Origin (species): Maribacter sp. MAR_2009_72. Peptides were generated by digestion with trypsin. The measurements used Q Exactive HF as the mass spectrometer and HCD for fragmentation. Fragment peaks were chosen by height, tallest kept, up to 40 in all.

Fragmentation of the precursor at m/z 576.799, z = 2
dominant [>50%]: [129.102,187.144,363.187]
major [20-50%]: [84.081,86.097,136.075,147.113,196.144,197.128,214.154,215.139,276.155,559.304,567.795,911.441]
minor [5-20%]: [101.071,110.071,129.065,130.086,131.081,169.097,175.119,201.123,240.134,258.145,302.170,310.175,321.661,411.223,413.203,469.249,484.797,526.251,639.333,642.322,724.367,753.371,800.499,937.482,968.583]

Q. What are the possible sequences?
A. QIGTNIDTYK
Estimated probability: 99%

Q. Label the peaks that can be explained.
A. K-NH3 immonium 84.081 | L/I immonium 86.097 | a1 101.071 | y1-H2O 129.102 | y1-NH3 130.086 | Y immonium 136.075 | y1 147.113 | a2 214.154 | y2 310.175 | y3 411.223 | y4 526.251 | precursor-H2O 2+ 567.795 | y5 639.333 | b7-H2O 724.367 | y6 753.371 | y8 911.441

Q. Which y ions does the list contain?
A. y1, y2, y3, y4, y5, y6 and y8.

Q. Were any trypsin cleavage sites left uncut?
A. None present.